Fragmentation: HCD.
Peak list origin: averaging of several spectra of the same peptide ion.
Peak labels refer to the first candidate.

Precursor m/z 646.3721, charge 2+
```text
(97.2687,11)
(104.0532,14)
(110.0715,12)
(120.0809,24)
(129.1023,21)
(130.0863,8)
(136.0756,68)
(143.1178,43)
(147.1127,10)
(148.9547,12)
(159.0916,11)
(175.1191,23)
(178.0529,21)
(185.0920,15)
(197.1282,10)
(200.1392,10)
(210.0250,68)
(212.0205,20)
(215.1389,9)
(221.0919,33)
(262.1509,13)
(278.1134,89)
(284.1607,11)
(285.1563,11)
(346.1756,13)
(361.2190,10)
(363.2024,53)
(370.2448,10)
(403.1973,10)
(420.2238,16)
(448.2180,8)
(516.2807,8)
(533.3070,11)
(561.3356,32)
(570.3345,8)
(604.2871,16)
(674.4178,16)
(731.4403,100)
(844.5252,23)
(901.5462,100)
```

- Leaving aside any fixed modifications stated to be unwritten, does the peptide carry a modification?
  No reportable modification.

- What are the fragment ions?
  175.1191 = y1+; 262.1509 = y2+; 361.2190 = y3+; 561.3356 = y5+; 674.4178 = y6+; 731.4403 = y7+; 844.5252 = y8+; 901.5462 = y9+; 221.0919 = b2+; 278.1134 = b3+; 448.2180 = b5+; 420.2238 = a5+; 285.1563 = int(GGIG); 136.0756 = imm(Y)

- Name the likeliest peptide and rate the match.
  YGGIGLGLSIVSR
Conf.: firm, 99%

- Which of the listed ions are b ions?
  b2, b3 and b5.

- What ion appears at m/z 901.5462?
  The signal at m/z 901.5462 is annotated y9+: the last 9 residues (GLGLSIVSR), charge 1+.

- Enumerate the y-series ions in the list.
  y1, y2, y3, y5, y6, y7, y8 and y9.

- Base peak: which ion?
  m/z 731.4403 is due to y7+, that is, the last 7 residues (GLSIVSR), charge 1+.